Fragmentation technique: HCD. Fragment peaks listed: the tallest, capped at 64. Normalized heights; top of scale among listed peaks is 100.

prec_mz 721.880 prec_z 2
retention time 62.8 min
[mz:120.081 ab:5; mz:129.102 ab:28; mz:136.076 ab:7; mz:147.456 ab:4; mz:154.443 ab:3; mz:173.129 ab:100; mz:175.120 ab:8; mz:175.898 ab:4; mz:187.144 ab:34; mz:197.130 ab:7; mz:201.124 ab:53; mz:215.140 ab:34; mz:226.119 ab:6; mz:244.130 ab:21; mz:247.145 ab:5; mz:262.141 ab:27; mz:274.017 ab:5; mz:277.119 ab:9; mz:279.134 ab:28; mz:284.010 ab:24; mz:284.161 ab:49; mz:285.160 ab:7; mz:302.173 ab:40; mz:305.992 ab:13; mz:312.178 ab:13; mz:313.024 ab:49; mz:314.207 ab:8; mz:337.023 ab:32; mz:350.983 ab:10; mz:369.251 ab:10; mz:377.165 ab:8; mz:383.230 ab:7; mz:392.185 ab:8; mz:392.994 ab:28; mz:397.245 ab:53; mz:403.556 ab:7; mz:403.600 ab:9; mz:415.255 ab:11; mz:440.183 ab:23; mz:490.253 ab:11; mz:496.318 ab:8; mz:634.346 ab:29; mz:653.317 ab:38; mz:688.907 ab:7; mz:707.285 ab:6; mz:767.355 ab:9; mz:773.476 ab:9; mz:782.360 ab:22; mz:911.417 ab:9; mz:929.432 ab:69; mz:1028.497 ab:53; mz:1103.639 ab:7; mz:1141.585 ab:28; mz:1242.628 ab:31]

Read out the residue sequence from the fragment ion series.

Precursor at m/z 721.880 and 2+, hence neutral mass 1441.745 Da.

y series, C-terminal end first, starting from the mass of water plus a proton (19.018):
y2 262.141: +243.123 = possibly D + K, or R + S
y3 377.165: +115.024 = D
y4 490.253: +113.088 = L/I
y5 653.317: +163.064 = Y
y6 782.360: +129.043 = E
y7 929.432: +147.072 = F
y8 1028.497: +99.065 = V
y9 1141.585: +113.088 = L/I
y10 1242.628: +101.043 = T
Remaining mass between the last y ion and MH+: 200.12 = possibly L/I + S, or T + V

b series, reading in from the N-terminus, initial value a proton (1.007):
b2 201.124: +200.117 = possibly L/I + S, or T + V
b3 302.173: +101.049 = T
b4 415.255: +113.082 = L/I

Together the steps give {200.117}TLVFEYLD{243.123}, with each open stretch written as its mass. Each L may be isoleucine.

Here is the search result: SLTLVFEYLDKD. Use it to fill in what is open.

200.117: SL, 200.116 by calculation
243.123: KD, 243.122 by calculation
Whole peptide: calculated 1441.734 Da, measured 1441.745.

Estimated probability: 90%
Annotation: imm F at 120.081 | imm Y at 136.076 | a2 at 173.129 | int. LT-CO at 187.144 | int. LT-H2O at 197.130 | b2 at 201.124 | int. LT at 215.140 | y2-H2O at 244.130 | int. VF at 247.145 | y2 at 262.141 | int. FE at 277.119 | b3-H2O at 284.161 | b3 at 302.173 | int. TLV at 314.207 | y3 at 377.165 | int. YLD at 392.185 | b4-H2O at 397.245 | b4 at 415.255 | int. FEY at 440.183 | y4 at 490.253 | b5-H2O at 496.318 | y5 at 653.317 | y6 at 782.360 | y7-H2O at 911.417 | y7 at 929.432 | y8 at 1028.497 | y9 at 1141.585 | y10 at 1242.628